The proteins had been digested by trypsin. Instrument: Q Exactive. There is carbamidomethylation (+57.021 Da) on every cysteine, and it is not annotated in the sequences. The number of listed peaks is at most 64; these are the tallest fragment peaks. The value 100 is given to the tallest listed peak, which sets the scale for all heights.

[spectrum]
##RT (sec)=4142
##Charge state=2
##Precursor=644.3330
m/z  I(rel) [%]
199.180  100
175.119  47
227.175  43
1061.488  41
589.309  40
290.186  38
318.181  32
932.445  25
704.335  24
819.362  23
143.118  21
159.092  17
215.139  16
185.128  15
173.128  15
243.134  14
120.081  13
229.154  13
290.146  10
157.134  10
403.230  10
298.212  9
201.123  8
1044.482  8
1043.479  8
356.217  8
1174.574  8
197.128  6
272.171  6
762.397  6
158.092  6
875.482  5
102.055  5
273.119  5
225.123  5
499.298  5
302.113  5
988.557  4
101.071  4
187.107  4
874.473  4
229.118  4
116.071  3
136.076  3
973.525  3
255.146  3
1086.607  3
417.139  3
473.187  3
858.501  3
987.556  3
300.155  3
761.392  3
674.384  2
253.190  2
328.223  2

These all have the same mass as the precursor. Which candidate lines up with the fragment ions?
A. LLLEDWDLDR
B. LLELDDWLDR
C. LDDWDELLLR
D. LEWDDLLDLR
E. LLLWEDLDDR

It is B, LLELDDWLDR.

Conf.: 99%
Peak assignments:
a2+: 199.180
y1+: 175.119
b2+: 227.175
y8+: 1061.488
y4+: 589.309
y7+: 932.445
y5+: 704.335
y6+: 819.362
imm. W: 159.092
internal LE-CO: 215.139
internal LE: 243.134
y2+: 290.146
y3+: 403.230
internal LD-CO: 201.123
y8-H2O+ 13C: 1044.482
y8-H2O+: 1043.479
b3+: 356.217
y9+: 1174.574
y1-NH3+: 158.092
imm. E: 102.055
y2-NH3+: 273.119
internal LE-H2O: 225.123
internal DW: 302.113
internal LD: 229.118
internal DDW: 417.139
internal ELDD: 473.187
a3+: 328.223